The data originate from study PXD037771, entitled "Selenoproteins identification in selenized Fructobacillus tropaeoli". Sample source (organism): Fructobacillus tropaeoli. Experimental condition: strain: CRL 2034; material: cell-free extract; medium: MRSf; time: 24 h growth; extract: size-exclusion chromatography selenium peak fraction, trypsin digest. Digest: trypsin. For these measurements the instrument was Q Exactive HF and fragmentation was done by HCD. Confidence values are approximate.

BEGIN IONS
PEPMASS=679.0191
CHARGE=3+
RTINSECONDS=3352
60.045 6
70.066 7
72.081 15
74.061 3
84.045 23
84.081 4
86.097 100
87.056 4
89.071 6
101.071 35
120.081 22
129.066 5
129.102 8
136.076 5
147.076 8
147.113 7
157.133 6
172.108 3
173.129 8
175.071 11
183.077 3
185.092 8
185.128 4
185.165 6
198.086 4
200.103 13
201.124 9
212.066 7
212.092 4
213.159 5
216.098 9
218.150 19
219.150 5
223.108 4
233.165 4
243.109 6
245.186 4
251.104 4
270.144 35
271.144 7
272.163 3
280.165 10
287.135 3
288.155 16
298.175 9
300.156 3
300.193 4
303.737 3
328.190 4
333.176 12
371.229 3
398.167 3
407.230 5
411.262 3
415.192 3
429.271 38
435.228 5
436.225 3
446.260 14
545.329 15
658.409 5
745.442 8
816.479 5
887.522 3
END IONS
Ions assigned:
ion	m/z
y1	147.113
y1(2+)	74.061
y2	218.150
y3	333.176
y4	446.260
y5	545.329
y6	658.409
y7	745.442
y8	816.479
y9	887.522
b2	175.071
b3	288.155
y1-H2O	129.102
y2-NH3	201.124
b3-H2O	270.144
a1	60.045
a2	147.076
QA-CO internal	172.108
IV-CO internal	185.165
QS-H2O internal	198.086
QA internal	200.103
IV internal	213.159
QS internal	216.098
NQ internal	243.109
ASI internal	272.163
SQA internal	287.135
LDA internal	300.156
SIV internal	300.193
ASIV internal	371.229
QSQA internal	415.192
imm. V	72.081
imm. Q-NH3	84.045
imm. K-NH3	84.081
imm. L/I	86.097
imm. N	87.056
imm. Q	101.071
imm. F	120.081
Potential peptides: {"SSLFGNQSQAQAASIVLDAK": "99%"}
Mods: none
Theoretical neutral mass: 2034.0382 Da
Precursor error: -1.3 ppm
Share of listed intensity explained: 72%
Backbone bonds with an ion: 11 of 19
Protein: Peptidoglycan transglycosylase/transpeptidas e (MrcB) (R53137_KAKDMLNK_00607, A0ABN9YPG0)
Position in protein: 331-350
Neutral mass: 2034.035 Da
Order not shown by the fragments: F4-Q11